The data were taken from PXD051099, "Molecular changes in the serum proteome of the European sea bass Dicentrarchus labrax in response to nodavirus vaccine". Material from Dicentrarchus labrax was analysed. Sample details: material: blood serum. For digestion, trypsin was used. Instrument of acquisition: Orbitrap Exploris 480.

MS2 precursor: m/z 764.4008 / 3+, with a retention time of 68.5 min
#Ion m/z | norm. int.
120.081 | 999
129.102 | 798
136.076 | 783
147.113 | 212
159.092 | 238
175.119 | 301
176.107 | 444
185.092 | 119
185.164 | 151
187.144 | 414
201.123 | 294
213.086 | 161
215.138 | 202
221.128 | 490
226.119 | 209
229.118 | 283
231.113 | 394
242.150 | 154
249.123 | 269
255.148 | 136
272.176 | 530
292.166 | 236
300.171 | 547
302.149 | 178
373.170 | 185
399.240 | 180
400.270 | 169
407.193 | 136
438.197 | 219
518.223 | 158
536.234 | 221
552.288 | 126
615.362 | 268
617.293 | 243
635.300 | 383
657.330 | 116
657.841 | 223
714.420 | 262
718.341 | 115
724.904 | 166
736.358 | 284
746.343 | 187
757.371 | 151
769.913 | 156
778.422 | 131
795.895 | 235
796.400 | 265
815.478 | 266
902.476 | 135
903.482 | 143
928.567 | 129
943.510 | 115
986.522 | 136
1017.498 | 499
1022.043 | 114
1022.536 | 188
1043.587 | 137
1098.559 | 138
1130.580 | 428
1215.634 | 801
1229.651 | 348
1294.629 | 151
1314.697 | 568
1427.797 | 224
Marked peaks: y1 +R at 175.119, y3 +PK at 400.270, y5 +TN at 615.362, y6 +V at 714.420, y7 +T at 815.478, y8 +L at 928.567, y9 +D at 1043.587, y11 +GD at 1215.634, y12 +V at 1314.697, y13 +I at 1427.797, y14++ +Q at 778.422, y18++ at 986.522, y19++ +A at 1022.043, b2 +FT at 249.123, b4 +AS at 407.193, b7 +TDI at 736.358, y7-H2O++ at 399.240, y14-NH3++ at 769.913, b2-H2O at 231.113, b3-H2O at 302.149, b7-H2O at 718.341, a2 at 221.128, a3 at 292.166, imm. F at 120.081
Peptide matches:
1) FTASTDIQIVGDDLTVTNPKR | 0.99
Theoretical neutral mass: 2290.1805 Da | Intensity explained: 39% | Bonds covered: 14 of 20 | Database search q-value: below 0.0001 | Precursor neutral mass: 2290.181 Da | Order taken from the database: F1-T2, T5-I7, G11-D12, T17-N18, P19-K20